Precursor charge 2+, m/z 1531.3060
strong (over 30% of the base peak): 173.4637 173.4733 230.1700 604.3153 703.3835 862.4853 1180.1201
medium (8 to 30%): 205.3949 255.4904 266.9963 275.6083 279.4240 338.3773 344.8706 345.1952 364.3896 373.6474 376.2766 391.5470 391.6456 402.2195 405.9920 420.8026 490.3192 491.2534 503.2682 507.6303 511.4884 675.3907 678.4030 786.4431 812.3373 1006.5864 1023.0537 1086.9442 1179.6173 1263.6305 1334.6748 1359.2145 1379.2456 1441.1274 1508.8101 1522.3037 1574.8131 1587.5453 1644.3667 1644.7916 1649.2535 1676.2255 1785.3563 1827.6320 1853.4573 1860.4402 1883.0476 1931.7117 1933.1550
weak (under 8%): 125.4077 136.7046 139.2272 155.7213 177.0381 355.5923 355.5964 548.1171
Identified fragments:
376.2766: y1+
490.3192: y2+
678.4030: y4+
862.4853: y6+
1263.6305: y10+
1334.6748: y11+
1023.0537: y16++
1179.6173: y19++
345.1952: b1+
402.2195: b2+
503.2682: b3+
604.3153: b4+
703.3835: b5+
675.3907: a5+
1522.3037: precursor-NH3++
230.1700: whole tag
1180.1201: y19++ isotope
Best candidate: [+229.1629]-DGTTVPSENK[+229.1629]PAAAGSEQPSSTNK[+229.1629] with an M+1 precursor [highly likely]
Modifications: a TMT 6/10/11-plex tag on the N-terminus, a TMT 6/10/11-plex tag on K10 and a TMT 6/10/11-plex tag on K24
Formula: C120[13C]12H217N32[15N]3O47
Cleavages seen: 12 of 23
Source protein: Alpha-1,2-mannosyltransferase-like protein (CTHT_0037130, G0S7Q1)
Observed mass: 3060.597 Da (M+1 peak)

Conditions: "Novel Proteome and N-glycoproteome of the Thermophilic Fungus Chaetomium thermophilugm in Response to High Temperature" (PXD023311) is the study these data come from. The sample under study is from Thermochaetoides thermophila. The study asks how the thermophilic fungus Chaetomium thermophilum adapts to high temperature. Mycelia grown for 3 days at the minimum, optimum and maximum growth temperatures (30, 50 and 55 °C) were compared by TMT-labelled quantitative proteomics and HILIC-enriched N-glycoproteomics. Recorded for this sample: strain: CGMCC 3.17990; material: mycelium; medium: CCM medium; time: 3 days growth; temperature: 30, 50 and 55 °C mixed in one TMT set; fraction: 4. Enzymatic digestion was performed using trypsin. Instrument: Q Exactive Plus (fragmentation by HCD).